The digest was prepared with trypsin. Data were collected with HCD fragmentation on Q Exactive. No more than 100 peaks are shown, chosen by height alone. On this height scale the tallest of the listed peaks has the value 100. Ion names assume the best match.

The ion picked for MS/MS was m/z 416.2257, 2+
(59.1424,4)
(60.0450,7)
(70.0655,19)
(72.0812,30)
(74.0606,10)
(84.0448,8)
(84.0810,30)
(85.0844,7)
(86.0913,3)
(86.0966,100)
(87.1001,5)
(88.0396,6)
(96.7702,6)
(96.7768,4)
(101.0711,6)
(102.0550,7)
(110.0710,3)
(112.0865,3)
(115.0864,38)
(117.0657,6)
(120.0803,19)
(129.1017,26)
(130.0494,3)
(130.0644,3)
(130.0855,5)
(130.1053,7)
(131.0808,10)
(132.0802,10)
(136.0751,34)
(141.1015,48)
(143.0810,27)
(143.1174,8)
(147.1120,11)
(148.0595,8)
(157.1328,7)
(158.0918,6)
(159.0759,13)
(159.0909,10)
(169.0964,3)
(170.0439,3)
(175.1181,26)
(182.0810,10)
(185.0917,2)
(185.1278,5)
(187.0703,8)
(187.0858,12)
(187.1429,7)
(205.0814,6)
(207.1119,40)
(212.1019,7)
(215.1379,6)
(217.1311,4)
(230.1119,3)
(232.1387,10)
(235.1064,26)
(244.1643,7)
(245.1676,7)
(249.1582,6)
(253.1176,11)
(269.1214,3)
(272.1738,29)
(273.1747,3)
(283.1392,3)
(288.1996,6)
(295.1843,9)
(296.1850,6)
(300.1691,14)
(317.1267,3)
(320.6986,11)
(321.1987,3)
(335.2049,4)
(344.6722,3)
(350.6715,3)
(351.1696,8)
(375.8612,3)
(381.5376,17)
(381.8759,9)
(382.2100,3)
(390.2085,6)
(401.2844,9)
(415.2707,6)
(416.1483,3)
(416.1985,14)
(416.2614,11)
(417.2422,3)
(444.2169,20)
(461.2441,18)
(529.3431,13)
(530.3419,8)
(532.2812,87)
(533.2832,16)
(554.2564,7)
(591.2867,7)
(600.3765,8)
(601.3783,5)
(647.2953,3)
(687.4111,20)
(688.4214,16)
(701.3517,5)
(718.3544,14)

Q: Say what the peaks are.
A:
mz,ion
86.10,imm L/I
532.28,y5
272.17,a2
175.12,y1
444.22,y4-NH3
461.24,y4
533.28,y5 iso1
718.35,y6
300.17,b2
159.09,imm W
351.17,y6-NH3++
84.04,imm Q-NH3
60.05,imm S
101.07,imm Q
158.09,y1-NH3
390.21,y3
87.10,imm L/I iso1
273.17,a2 iso1
112.09,imm R-NH3

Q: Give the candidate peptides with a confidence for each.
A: {"LWAASQR": "98%"}
Probably co-isolated: AASAQLLR, 2+, precursor 415.25. Ions: b2 143.08, b3 230.11, y2 288.20, y3 401.28, y4 529.34, y5 600.38, y6 687.41